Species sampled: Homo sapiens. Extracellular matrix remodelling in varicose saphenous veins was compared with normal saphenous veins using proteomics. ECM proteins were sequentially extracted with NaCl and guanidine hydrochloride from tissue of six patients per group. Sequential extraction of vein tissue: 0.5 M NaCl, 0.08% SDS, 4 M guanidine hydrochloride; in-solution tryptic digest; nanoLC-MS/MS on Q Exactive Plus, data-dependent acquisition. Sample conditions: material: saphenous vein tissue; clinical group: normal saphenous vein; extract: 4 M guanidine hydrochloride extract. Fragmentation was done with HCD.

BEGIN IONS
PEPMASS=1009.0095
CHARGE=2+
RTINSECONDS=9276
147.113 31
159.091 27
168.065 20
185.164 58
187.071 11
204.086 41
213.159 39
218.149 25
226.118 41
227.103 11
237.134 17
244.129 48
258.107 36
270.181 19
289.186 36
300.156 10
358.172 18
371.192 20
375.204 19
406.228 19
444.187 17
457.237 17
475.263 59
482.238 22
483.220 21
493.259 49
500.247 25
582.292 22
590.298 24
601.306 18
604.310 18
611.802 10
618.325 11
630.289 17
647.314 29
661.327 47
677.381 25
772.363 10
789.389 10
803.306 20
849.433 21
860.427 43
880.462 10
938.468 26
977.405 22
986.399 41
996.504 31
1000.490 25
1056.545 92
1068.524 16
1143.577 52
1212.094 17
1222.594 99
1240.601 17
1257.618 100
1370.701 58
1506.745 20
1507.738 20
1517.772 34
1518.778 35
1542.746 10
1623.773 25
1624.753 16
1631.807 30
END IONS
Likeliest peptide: (+43.01)-VDKNFINSPVAQADWAAK (99%)
Monoisotopic mass: 2016.0065 Da
Mass error: -1.0 ppm
Matched intensity: 55%
Backbone bonds with an ion: 15 of 17
Source protein: Myosin-11 (MYH11, P35749)
Species: Homo sapiens
Neutral mass: 2016.004 Da
Stretches of unproven order: V1-D2, P9-V10
Marked peaks:
y1 147.11
y2 218.15
y3 289.19
y4 475.26
y5 590.30
y6 661.33
y7 789.39
y8 860.43
y10 1056.55
y11 1143.58
y12 1257.62
y13 1370.70
y14 1517.77
y15 1631.81
y16 2+ 880.46
b2 258.11
b4 500.25
b5 647.31
b14 1542.75
y7-NH3 772.36
y12-NH3 1240.60
b4-H2O 482.24
b4-NH3 483.22
b5-NH3 630.29
p-NH3 2+ 1000.49
internal AD 187.07
internal DK 244.13
internal DKN 358.17
internal NFI 375.20
internal ADWA 444.19
imm W 159.09
y14 iso1 1518.78